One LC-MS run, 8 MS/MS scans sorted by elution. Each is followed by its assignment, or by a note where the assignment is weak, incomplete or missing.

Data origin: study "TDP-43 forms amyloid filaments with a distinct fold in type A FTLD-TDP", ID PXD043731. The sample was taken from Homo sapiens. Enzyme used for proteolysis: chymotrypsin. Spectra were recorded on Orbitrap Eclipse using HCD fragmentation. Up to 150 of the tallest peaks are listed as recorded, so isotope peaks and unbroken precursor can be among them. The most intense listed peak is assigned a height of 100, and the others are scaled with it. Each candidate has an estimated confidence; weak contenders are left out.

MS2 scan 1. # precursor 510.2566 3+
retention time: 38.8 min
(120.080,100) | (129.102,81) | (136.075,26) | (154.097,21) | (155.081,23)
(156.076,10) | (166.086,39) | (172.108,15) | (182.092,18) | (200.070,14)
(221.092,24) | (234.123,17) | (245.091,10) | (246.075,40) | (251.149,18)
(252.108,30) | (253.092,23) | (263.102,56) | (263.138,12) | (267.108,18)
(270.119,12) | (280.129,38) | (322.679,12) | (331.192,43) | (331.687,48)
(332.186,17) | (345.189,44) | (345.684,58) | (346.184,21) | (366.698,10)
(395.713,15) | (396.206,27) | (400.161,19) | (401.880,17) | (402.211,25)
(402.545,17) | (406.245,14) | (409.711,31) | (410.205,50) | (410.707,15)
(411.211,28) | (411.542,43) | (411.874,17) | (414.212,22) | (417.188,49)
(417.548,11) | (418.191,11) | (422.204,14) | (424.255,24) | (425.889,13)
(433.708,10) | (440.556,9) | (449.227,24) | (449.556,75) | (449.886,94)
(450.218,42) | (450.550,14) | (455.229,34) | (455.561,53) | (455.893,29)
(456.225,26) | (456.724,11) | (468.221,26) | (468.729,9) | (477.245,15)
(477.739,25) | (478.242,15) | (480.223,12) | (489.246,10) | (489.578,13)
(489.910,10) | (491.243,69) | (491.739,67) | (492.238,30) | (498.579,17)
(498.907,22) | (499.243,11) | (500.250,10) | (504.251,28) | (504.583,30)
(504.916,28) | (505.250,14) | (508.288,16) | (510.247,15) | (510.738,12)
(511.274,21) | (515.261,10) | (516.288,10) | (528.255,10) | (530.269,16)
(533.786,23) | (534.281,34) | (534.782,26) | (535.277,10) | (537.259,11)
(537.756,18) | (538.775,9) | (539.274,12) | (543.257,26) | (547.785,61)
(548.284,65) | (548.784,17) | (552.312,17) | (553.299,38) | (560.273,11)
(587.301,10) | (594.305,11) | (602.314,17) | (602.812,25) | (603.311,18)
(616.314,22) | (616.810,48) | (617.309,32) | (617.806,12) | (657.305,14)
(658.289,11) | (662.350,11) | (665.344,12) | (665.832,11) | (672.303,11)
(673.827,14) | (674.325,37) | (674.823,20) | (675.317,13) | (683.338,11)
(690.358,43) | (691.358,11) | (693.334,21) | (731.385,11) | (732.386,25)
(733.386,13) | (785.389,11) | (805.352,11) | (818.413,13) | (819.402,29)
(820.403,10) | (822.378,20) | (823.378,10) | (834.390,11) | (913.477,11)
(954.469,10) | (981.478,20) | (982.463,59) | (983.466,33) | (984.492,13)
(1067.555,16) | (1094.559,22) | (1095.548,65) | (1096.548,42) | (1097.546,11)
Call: QAKLEHEYIHNF [99%]
Fragment assignments: 120.080 = immonium F; 136.075 = immonium Y; 166.086 = y1; 172.108 = a2; 182.092 = b2-H2O; 251.149 = internal IH; 252.108 = internal HN; 263.102 = y2-NH3; 267.108 = internal EH; 280.129 = y2; 345.189 = b6-H2O^2+; 345.684 = b6-NH3^2+; 346.184 = b6-NH3^2+ M+1; 400.161 = y3-NH3; 409.711 = b7-H2O^2+; 410.205 = b7-NH3^2+; 410.707 = b7-NH3^2+ M+1; 414.212 = internal YIH; 417.188 = y3; 418.191 = y3 M+1; 424.255 = b4-NH3; 480.223 = y7^2+; 491.243 = b8-H2O^2+; 504.251 = precursor-H2O^3+; 504.583 = precursor-NH3^3+; 504.916 = precursor-NH3^3+ M+1; 505.250 = precursor-NH3^3+ M+2; 508.288 = internal KLEH; 528.255 = internal YIHN; 530.269 = y4; 543.257 = internal HEYI; 547.785 = b9-H2O^2+; 548.284 = b9-H2O^2+ M+1; 548.784 = b9-H2O^2+ M+2; 552.312 = b5-H2O; 553.299 = b5-NH3; 616.314 = b10-H2O^2+; 616.810 = b10-NH3^2+; 617.309 = b10-NH3^2+ M+1; 617.806 = b10-NH3^2+ M+2; 673.827 = b11-NH3^2+; 690.358 = b6-NH3; 691.358 = b6-NH3 M+1; 693.334 = y5; 805.352 = y6-NH3; 818.413 = b7-H2O; 819.402 = b7-NH3; 820.403 = b7-NH3 M+1; 822.378 = y6; 823.378 = y6 M+1; 981.478 = b8-H2O; 982.463 = b8-NH3; 983.466 = b8-NH3 M+1; 1094.559 = b9-H2O; 1095.548 = b9-NH3; 1096.548 = b9-NH3 M+1; 1097.546 = b9-NH3 M+2

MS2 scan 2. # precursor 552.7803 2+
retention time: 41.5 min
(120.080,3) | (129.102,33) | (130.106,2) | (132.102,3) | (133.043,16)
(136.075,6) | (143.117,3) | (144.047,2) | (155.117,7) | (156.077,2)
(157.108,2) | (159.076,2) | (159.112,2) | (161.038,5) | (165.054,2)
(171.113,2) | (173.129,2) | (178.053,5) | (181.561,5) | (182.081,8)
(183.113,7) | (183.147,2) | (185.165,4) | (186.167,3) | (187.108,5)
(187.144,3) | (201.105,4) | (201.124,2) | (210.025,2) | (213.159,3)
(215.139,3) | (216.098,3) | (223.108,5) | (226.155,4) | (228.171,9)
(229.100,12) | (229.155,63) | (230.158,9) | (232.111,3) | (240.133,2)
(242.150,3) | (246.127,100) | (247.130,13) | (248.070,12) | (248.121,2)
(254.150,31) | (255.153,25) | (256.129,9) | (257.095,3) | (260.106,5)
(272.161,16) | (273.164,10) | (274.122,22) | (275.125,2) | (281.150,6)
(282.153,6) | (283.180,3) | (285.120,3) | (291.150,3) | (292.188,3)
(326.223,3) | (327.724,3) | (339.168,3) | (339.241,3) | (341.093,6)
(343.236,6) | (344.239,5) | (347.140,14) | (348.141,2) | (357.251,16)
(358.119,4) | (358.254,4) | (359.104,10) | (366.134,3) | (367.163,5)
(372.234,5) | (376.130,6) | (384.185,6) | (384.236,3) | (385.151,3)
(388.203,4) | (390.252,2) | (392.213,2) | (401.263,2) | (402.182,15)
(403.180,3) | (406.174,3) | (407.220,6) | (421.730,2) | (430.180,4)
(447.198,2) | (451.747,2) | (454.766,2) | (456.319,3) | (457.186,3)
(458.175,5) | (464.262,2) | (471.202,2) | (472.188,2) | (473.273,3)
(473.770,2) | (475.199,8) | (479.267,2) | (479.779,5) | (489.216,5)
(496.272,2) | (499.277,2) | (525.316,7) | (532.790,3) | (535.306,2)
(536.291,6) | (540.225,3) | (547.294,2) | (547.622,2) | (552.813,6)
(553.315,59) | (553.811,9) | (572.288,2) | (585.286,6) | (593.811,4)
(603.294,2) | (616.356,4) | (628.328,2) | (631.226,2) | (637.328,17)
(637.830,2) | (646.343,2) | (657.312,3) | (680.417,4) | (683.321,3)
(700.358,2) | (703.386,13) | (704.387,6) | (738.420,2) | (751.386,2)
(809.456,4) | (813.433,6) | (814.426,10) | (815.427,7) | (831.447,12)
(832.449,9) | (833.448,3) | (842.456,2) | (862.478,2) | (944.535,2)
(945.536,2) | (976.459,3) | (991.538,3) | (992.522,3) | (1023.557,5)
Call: C[+57.0215]LQSC[+57.0215]VKPL [99%]
Fragment assignments: 132.102 = y1; 133.043 = a1; 216.098 = internal QS; 226.155 = internal KP; 228.171 = internal VK; 229.155 = y2; 230.158 = y2 M+1; 232.111 = internal C[+57.0215]V-CO; 242.150 = internal LQ; 246.127 = a2; 247.130 = a2 M+1; 248.070 = internal SC[+57.0215]; 260.106 = internal C[+57.0215]V; 274.122 = b2; 275.125 = b2 M+1; 339.241 = y3-H2O; 347.140 = internal SC[+57.0215]V; 348.141 = internal SC[+57.0215]V M+1; 357.251 = y3; 358.119 = internal QSC[+57.0215]-H2O; 358.254 = y3 M+1; 376.130 = internal QSC[+57.0215]; 385.151 = b3-NH3; 388.203 = internal C[+57.0215]VK; 402.182 = b3; 407.220 = y7-H2O^2+; 456.319 = y4; 464.262 = y8-NH3^2+; 471.202 = b4-H2O; 472.188 = b4-NH3; 475.199 = internal QSC[+57.0215]V; 489.216 = b4; 616.356 = y5; 631.226 = b5-H2O; 703.386 = y6; 704.387 = y6 M+1; 813.433 = y7-H2O; 814.426 = y7-NH3; 815.427 = y7-NH3 M+1; 831.447 = y7; 832.449 = y7 M+1; 833.448 = y7 M+2; 944.535 = y8; 945.536 = y8 M+1

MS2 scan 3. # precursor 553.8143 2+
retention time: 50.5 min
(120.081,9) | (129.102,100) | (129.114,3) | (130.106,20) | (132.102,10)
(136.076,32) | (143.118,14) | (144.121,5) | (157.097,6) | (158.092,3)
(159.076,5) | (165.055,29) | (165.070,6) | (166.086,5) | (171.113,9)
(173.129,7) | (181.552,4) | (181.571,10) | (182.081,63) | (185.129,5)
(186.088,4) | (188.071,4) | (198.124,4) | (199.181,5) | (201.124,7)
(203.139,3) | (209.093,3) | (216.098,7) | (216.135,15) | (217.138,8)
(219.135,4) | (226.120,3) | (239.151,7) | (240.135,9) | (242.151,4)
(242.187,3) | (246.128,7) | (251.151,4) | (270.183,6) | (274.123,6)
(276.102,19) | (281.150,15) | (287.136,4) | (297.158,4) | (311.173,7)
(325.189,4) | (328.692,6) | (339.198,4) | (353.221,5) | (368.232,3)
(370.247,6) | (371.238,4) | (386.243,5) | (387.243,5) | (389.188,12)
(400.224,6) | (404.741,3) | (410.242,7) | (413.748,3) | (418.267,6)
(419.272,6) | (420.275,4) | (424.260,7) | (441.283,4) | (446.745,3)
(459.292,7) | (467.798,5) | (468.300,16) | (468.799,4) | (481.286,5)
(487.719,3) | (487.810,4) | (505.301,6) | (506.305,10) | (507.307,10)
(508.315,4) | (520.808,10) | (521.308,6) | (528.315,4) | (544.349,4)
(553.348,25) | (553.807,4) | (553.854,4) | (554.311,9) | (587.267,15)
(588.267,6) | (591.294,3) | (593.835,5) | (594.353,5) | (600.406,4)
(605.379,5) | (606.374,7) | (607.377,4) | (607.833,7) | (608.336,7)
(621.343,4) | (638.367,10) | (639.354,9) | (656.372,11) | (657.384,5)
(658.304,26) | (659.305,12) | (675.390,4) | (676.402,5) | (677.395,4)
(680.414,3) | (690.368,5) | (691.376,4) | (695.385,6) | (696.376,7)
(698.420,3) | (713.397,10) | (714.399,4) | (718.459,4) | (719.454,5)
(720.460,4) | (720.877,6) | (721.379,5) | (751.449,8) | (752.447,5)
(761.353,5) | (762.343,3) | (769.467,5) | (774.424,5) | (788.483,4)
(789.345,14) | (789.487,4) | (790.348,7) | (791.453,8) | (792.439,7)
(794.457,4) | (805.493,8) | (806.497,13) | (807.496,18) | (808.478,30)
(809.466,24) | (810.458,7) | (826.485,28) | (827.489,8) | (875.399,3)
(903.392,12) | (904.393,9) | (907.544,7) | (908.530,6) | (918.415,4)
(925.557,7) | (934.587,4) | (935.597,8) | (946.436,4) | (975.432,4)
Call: QKLASQLGVY [99%]
Fragment assignments: 136.076 = immonium Y; 182.081 = y1; 239.151 = b2-H2O; 240.135 = b2-NH3; 270.183 = internal LGV; 281.150 = y2; 287.136 = internal ASQ; 328.692 = b6^2+; 353.221 = b3-NH3; 370.247 = b3; 400.224 = internal LASQ; 404.741 = b8-H2O^2+; 413.748 = b8^2+; 424.260 = b4-NH3; 441.283 = b4; 528.315 = b5; 638.367 = b6-H2O; 639.354 = b6-NH3; 656.372 = b6; 751.449 = b7-H2O; 752.447 = b7-H2O M+1; 769.467 = b7; 808.478 = b8-H2O; 809.466 = b8-NH3; 826.485 = b8; 827.489 = b8 M+1; 907.544 = b9-H2O; 908.530 = b9-NH3; 925.557 = b9

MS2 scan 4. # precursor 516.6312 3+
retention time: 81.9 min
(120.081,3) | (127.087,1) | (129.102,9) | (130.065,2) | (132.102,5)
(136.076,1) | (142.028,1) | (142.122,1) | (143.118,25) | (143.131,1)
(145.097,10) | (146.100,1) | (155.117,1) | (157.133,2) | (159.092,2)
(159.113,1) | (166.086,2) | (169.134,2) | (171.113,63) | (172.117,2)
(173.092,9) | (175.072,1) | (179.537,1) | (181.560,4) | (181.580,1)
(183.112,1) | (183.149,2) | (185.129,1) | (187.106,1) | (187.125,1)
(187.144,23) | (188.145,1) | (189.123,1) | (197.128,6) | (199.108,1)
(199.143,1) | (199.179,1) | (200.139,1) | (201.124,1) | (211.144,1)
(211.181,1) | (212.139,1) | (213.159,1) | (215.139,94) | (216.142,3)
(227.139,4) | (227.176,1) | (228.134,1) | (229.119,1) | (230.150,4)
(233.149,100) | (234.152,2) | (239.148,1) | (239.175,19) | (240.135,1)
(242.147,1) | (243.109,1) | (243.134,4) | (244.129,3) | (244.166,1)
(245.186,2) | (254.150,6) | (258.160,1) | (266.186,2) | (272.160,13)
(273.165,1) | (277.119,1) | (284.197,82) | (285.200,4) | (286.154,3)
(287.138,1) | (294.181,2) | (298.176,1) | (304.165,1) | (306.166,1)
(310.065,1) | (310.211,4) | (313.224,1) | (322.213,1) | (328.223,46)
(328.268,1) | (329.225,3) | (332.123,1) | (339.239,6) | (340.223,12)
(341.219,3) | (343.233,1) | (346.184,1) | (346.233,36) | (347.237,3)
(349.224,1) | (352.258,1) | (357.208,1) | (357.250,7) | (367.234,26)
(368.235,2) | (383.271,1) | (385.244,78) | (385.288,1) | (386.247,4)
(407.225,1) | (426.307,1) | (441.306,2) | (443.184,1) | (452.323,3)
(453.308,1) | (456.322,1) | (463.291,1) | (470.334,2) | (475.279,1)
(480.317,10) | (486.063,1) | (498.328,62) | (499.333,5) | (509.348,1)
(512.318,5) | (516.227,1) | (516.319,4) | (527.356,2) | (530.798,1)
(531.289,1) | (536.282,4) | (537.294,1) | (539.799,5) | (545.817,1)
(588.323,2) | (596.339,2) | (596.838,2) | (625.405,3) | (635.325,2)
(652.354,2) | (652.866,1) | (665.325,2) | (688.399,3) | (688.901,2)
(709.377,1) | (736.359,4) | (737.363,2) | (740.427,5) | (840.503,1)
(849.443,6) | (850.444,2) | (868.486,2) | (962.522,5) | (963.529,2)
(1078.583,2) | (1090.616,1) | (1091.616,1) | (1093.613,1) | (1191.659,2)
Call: TAAITKILAEGGGAKF [90%]
Fragment assignments: 120.081 = immonium F; 145.097 = a2; 146.100 = a2 M+1; 166.086 = y1; 173.092 = b2; 183.112 = y3^2+; 240.135 = y5^2+; 244.129 = b3; 294.181 = y2; 341.219 = b7-H2O^2+; 357.208 = b4; 536.282 = y6; 537.294 = y11-NH3^2+; 545.817 = y11^2+; 596.339 = y12^2+; 596.838 = y12^2+ M+1; 665.325 = y7; 688.399 = y14^2+; 688.901 = y14^2+ M+1; 736.359 = y8; 737.363 = y8 M+1; 849.443 = y9; 850.444 = y9 M+1; 962.522 = y10; 963.529 = y10 M+1; 1090.616 = y11; 1091.616 = y11 M+1; 1191.659 = y12

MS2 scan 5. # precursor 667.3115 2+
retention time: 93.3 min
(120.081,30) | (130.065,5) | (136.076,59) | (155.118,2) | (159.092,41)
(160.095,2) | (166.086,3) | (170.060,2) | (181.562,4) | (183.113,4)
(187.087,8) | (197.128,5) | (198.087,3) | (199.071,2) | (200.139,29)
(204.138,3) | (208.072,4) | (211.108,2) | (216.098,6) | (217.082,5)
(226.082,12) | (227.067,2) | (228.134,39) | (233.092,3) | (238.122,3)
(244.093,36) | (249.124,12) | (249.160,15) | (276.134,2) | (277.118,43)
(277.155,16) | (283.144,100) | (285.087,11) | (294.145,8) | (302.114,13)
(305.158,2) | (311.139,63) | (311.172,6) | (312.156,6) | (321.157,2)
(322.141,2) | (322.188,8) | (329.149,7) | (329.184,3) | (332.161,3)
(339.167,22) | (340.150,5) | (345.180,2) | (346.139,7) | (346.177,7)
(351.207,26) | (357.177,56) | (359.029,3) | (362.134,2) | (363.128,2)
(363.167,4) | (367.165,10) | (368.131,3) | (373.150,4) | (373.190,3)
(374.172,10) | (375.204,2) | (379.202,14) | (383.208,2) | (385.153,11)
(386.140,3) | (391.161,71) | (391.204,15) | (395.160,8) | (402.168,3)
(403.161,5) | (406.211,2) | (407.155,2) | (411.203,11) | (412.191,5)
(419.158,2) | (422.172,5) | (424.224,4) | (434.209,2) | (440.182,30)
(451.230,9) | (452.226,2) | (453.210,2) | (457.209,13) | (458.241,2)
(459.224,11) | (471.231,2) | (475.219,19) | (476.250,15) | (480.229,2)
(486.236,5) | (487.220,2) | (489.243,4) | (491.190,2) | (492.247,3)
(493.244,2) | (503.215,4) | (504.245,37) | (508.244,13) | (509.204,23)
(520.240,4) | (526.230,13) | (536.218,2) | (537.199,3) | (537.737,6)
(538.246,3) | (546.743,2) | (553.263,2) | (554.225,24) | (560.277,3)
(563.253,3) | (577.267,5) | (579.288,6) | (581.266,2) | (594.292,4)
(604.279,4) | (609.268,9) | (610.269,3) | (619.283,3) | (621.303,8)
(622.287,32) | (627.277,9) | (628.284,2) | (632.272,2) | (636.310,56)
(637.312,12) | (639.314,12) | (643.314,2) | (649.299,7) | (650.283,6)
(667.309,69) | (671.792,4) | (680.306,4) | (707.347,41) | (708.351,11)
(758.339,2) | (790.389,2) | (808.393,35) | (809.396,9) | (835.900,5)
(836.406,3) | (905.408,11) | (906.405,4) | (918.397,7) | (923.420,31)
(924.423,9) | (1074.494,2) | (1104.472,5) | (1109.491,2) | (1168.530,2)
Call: [-17.0265]-QIWDTAGQERF [60%]; [-17.0265]-QLWDTAGQERF [35%]
Fragment assignments (top candidate): 120.081 = immonium F; 159.092 = immonium W; 160.095 = immonium W M+1; 166.086 = y1; 197.128 = a2; 305.158 = y2-NH3; 322.188 = y2; 383.208 = a3; 385.153 = internal WDT-H2O; 403.161 = internal WDT; 411.203 = b3; 451.230 = y3; 453.210 = y8-H2O^2+; 471.231 = internal GQER; 509.204 = b4-NH3; 526.230 = b4; 546.743 = y9-NH3^2+; 579.288 = y4; 609.268 = b5-H2O; 610.269 = b5-H2O M+1; 619.283 = y5-NH3; 627.277 = b5; 628.284 = b5 M+1; 636.310 = y5; 637.312 = y5 M+1; 667.309 = precursor^2+; 680.306 = b6-H2O; 707.347 = y6; 708.351 = y6 M+1; 790.389 = y7-H2O; 808.393 = y7; 809.396 = y7 M+1; 905.408 = y8-H2O; 906.405 = y8-H2O M+1; 923.420 = y8; 924.423 = y8 M+1; 1109.491 = y9; 1168.530 = b10

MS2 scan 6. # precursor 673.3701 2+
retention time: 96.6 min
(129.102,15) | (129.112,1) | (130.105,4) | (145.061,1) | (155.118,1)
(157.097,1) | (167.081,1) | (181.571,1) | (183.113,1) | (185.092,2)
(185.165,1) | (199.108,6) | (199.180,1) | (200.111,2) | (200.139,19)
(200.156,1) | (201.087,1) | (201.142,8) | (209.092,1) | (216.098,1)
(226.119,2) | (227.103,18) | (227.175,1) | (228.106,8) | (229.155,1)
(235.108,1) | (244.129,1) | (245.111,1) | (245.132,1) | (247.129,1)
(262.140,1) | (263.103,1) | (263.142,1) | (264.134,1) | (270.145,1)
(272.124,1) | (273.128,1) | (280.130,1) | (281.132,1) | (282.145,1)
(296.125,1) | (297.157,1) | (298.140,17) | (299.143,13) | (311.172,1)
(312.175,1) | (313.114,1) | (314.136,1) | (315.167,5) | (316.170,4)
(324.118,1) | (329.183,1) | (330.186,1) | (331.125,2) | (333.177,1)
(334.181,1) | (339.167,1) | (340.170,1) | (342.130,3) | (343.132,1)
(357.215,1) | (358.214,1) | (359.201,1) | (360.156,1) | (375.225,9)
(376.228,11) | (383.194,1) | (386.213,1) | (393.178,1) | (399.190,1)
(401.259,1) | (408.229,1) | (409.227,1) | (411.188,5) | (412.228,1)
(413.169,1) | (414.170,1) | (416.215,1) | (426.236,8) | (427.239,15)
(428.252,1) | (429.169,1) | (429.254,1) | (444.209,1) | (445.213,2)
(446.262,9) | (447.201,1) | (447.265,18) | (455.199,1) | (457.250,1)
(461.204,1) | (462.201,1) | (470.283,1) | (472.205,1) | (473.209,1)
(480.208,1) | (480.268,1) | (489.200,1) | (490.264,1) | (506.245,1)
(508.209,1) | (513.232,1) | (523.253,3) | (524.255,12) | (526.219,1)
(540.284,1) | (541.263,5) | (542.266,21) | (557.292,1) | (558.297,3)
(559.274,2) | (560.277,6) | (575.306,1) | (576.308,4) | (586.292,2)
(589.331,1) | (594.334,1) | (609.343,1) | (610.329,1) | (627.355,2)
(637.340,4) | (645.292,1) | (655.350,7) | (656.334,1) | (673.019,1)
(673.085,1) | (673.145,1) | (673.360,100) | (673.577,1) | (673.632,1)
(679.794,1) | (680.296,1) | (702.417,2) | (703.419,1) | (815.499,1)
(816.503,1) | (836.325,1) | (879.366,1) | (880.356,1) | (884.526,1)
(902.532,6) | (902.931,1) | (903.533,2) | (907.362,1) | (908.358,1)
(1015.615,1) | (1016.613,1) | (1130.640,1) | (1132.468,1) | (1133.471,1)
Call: SGADISIIVRDSL [90%]
Fragment assignments: 129.112 = immonium R; 145.061 = b2; 216.098 = b3; 313.114 = b4-H2O; 331.125 = b4; 416.215 = a5; 444.209 = b5; 490.264 = y4; 513.232 = b6-H2O; 589.331 = y5; 702.417 = y6; 703.419 = y6 M+1; 815.499 = y7; 816.503 = y7 M+1; 884.526 = y8-H2O; 902.532 = y8; 903.533 = y8 M+1; 1015.615 = y9; 1016.613 = y9 M+1; 1130.640 = y10

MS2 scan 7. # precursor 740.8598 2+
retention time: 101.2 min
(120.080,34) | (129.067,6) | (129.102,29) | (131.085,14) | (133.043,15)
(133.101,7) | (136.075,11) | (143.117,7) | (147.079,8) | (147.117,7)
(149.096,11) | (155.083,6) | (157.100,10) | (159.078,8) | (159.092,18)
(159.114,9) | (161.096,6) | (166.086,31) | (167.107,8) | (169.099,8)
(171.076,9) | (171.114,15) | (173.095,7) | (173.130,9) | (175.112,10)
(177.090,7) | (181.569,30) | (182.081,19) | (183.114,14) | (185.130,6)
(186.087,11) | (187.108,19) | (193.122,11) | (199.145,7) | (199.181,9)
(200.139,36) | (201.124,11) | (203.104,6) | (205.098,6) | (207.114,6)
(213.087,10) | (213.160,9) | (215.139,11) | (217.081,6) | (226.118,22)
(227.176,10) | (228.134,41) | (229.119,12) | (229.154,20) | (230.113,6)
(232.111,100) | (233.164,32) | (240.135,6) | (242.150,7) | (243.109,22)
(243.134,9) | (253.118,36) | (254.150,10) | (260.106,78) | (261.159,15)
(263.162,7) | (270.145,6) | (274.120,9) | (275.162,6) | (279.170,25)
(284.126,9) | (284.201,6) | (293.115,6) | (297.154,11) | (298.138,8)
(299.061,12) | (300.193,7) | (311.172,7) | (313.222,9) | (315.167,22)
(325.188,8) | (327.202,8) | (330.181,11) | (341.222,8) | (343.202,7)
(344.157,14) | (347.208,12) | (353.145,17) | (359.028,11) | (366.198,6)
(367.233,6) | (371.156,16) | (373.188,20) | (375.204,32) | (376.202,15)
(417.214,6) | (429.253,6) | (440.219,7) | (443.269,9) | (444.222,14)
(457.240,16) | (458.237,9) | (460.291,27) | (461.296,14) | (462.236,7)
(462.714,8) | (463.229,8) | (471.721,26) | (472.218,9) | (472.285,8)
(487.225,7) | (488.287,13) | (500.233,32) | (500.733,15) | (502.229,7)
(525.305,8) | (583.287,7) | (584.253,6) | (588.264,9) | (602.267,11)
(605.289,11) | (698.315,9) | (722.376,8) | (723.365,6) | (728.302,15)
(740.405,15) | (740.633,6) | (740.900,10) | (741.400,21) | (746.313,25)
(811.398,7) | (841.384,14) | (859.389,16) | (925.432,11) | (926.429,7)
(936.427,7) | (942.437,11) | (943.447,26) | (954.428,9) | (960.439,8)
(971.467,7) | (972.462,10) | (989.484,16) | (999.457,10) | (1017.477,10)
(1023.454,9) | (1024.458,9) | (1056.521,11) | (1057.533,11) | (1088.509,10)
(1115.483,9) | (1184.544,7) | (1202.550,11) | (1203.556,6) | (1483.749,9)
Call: C[+57.0215]VIGGDGSLTGANIF [50%]; C[+57.0215]VIGGDGSLTGANLF [50%]
Fragment assignments (top candidate): 120.080 = immonium F; 133.043 = a1; 166.086 = y1; 228.134 = internal IGG; 230.113 = internal TGA; 232.111 = a2; 243.109 = internal GAN; 260.106 = b2; 261.159 = y2-H2O; 279.170 = y2; 327.202 = internal VIGG; 344.157 = internal TGAN; 373.188 = b3; 375.204 = y3-H2O; 487.225 = b5; 584.253 = b6-H2O; 602.267 = b6; 605.289 = y6-NH3; 728.302 = b8-H2O; 746.313 = b8; 841.384 = b9-H2O; 859.389 = b9; 942.437 = b10-H2O; 960.439 = b10; 999.457 = b11-H2O; 1017.477 = b11; 1088.509 = b12; 1184.544 = b13-H2O; 1202.550 = b13; 1203.556 = b13 M+1

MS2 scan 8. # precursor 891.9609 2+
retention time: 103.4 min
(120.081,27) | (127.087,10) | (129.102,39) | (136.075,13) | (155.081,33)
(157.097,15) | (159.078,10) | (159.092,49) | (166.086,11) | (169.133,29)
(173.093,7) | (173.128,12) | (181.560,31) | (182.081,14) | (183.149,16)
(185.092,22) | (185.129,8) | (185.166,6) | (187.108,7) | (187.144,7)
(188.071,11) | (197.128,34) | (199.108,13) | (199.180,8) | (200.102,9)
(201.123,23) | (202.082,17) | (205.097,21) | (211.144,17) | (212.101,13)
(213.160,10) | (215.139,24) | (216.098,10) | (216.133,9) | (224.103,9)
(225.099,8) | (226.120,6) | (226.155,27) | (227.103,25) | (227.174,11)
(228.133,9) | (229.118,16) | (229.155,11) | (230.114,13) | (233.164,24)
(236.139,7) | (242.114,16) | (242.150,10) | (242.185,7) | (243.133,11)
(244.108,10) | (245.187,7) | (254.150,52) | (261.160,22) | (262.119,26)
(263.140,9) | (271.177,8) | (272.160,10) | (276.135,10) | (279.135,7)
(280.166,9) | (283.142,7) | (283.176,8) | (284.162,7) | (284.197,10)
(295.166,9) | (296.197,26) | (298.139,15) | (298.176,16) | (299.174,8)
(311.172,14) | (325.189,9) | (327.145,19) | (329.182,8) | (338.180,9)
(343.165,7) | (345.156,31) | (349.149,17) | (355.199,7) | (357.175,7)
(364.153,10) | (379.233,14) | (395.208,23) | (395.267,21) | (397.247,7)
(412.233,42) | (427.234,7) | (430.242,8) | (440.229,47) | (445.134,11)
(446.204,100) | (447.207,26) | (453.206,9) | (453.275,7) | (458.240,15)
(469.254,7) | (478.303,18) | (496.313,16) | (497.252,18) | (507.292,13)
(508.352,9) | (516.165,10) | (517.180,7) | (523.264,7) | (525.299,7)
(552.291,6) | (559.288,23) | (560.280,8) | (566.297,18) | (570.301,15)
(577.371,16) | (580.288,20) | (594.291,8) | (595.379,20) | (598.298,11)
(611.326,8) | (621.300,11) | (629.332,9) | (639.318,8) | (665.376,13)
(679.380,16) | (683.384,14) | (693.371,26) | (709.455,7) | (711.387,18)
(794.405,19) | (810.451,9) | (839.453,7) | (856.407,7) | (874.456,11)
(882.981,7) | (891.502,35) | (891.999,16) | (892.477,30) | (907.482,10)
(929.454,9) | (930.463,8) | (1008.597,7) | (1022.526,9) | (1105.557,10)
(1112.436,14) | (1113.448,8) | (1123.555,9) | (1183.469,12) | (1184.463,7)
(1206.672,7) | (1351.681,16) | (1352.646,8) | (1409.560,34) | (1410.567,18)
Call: SHIDLIDLDTIDVSNL [90%]
Fragment assignments: 225.099 = b2; 228.133 = y2-H2O; 229.118 = y2-NH3; 338.180 = b3; 453.206 = b4; 566.297 = b5; 679.380 = b6; 794.405 = b7; 839.453 = y15-H2O^2+; 907.482 = b8; 1022.526 = b9; 1105.557 = b10-H2O; 1123.555 = b10; 1351.681 = b12